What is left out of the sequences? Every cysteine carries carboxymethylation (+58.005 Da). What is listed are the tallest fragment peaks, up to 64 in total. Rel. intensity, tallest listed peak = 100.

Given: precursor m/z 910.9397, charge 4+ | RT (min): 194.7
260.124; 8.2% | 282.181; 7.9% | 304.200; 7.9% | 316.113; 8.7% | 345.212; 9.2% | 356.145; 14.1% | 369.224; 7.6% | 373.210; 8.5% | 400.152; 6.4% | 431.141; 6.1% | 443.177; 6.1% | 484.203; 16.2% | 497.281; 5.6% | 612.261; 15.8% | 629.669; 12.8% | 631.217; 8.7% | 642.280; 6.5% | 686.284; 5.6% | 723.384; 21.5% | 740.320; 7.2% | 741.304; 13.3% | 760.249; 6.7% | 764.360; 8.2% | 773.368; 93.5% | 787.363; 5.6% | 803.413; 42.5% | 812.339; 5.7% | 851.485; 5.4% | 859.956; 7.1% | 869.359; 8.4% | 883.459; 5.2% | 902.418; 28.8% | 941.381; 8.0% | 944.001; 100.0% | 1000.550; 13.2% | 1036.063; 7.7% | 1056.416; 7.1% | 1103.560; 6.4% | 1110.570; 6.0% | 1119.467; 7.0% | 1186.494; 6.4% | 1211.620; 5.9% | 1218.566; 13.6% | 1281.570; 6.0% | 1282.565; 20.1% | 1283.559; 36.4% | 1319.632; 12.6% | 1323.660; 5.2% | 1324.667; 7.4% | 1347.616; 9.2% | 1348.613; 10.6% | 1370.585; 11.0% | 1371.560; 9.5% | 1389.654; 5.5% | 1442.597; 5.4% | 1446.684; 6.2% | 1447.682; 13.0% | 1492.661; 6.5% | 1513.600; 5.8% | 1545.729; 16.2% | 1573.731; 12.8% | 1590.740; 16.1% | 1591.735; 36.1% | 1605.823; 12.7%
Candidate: GAPEEQGAEAEDAEDAALPALPGKDVEEKPEQPPR 90%
Theoretical neutral mass: 3639.7176 Da
Precursor mass error: +3.3 ppm
Matched intensity: 38%
Cleavages seen: 13 of 34
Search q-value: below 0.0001
Protein: Centriole, cilia and spindle associated protein (CCSAP, A0A8I4A3I6)
Position in protein: 103-137
Taxon: Callithrix jacchus
Residues whose order the peaks leave open: G1-E5, G7-A8, A10-A16, P19-A20, P22-K24, D25-K29, P30-E31, P33-R35
Ion assignments: 944.001 = y17++, 803.413 = y14++, 723.384 = y6+, 484.203 = b5+, 612.261 = b6+, 356.145 = int(PEE), 1000.550 = y18++, 629.669 = y17+++, 1605.823 = y14+, 316.113 = int(AED), 869.359 = b9+, 282.181 = int(ALP), 1036.063 = y19++, 369.224 = y3+, 1324.667 = y11+ 13C, 740.320 = b8+, 859.956 = y15++, 431.141 = int(DAED), 497.281 = y4+, 1323.660 = y11+

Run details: The study covers Callithrix jacchus and Mus musculus. Protein digestion was performed with trypsin. Instrument used: Q Exactive HF-X. Fragmentation used: HCD.